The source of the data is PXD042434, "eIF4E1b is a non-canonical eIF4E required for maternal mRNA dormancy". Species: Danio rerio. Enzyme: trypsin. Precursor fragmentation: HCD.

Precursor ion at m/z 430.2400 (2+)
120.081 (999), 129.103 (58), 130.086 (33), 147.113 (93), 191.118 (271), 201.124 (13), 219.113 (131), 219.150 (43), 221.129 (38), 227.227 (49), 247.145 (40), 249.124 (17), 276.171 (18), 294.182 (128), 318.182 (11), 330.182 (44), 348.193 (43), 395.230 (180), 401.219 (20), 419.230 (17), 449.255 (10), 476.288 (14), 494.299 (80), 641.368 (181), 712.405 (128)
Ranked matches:
#1 FAFVTFK, probability 0.99
Elemental formula: C45H62N8O9
Monoisotopic mass: 858.4640 Da
Explained intensity: 95%
Precursor neutral mass: 858.465 Da
Residues the ladder does not order: none
Matched peaks: immonium F at 120.081, y1-H2O at 129.103, y1-NH3 at 130.086, y1 at 147.113, a2 at 191.118, internal VT at 201.124, b2 at 219.113, internal FV-CO at 219.150, internal TF-CO at 221.129, internal FV at 247.145, internal TF at 249.124, y2-H2O at 276.171, y2 at 294.182, internal AFV at 318.182, y6-NH3²⁺ at 348.193, y3 at 395.230, internal AFVT at 419.230, y4-H2O at 476.288, y4 at 494.299, y5 at 641.368, y6 at 712.405